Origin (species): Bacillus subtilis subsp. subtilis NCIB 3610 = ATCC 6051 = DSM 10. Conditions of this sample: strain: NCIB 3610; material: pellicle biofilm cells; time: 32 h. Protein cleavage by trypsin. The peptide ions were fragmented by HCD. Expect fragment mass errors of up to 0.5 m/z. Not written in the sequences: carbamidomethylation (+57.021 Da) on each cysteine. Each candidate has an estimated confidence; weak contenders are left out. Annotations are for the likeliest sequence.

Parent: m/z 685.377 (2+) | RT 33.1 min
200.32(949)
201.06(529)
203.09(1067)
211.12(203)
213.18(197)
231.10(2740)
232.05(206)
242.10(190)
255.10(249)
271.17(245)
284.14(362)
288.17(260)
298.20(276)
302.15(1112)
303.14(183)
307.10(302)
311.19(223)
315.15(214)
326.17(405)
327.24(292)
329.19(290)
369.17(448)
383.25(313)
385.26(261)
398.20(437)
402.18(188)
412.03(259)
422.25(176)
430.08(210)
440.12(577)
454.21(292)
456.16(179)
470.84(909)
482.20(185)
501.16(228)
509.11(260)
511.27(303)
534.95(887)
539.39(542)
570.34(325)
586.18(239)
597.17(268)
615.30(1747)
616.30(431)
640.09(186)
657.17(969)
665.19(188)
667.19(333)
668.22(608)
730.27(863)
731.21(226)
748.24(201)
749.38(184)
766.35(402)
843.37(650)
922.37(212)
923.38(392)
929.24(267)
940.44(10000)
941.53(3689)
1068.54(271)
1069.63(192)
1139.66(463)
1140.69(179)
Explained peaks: 288.17 y2 +IR, 501.16 y4 +VN, 615.30 y5 +N, 730.27 y6 +D, 843.37 y7 +L, 940.44 y8 +P, 470.84 y8^2, 1068.54 y9 +K, 534.95 y9^2, 1139.66 y10 +A, 570.34 y10^2, 231.10 b2 +TE, 302.15 b3 +A, 430.08 b4 +K, 271.17 y2-NH3, 385.26 y3-NH3, 922.37 y8-H2O, 923.38 y8-NH3, 284.14 b3-H2O, 412.03 b4-H2O, 509.11 b5-H2O, 203.09 a2, 616.30 y5 13C, 731.21 y6 13C, 941.53 y8 13C, 1069.63 y9 13C, 1140.69 y10 13C
Peptide: TEAKPLDNVNIR
Estimated probability: 99%
Modified residues: none
Share of listed intensity explained: 70%
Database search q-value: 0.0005
Protein: Oligopeptide-binding protein OppA (oppA, P24141)
Specificity: one end was not made by the enzyme